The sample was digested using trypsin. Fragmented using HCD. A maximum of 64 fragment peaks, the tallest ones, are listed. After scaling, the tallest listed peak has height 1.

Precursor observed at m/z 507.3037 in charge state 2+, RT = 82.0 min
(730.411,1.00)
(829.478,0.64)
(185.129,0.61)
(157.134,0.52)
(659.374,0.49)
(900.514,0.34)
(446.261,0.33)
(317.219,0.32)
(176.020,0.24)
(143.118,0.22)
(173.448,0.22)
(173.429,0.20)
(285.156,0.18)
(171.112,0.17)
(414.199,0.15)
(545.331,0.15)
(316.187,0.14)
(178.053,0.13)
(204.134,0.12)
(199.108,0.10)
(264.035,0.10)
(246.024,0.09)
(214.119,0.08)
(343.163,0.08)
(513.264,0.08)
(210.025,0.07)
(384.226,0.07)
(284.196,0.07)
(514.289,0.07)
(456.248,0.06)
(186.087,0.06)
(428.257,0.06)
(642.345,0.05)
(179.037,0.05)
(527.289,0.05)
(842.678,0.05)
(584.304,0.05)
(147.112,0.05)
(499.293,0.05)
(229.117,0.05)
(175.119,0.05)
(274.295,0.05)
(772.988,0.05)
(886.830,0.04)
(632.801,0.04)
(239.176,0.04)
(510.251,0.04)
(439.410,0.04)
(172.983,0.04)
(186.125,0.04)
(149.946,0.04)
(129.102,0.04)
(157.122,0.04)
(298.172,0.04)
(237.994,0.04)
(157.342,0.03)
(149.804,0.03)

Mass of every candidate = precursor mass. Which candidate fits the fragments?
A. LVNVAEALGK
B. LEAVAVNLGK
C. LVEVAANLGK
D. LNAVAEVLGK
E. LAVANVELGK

LAVANVELGK, candidate E. The number of matched b and y ions is 4 for A, 4 for B, 4 for C, 5 for D and 11 for E.

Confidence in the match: 99%
Peak assignments:
y1 147.112
y2 204.134
y3 317.219
y4 446.261
y5 545.331
y6 659.374
y7 730.411
y8 829.478
y9 900.514
b2 185.129
b3 284.196
y1-H2O 129.102
y2-H2O 186.125
y6-NH3 642.345
a2 157.134
AV-CO internal 143.118
AV internal 171.112
AN internal 186.087
NV internal 214.119
VE internal 229.117
VAN internal 285.156
NVE internal 343.163
VANV internal 384.226
ANVE internal 414.199
NVEL internal 456.248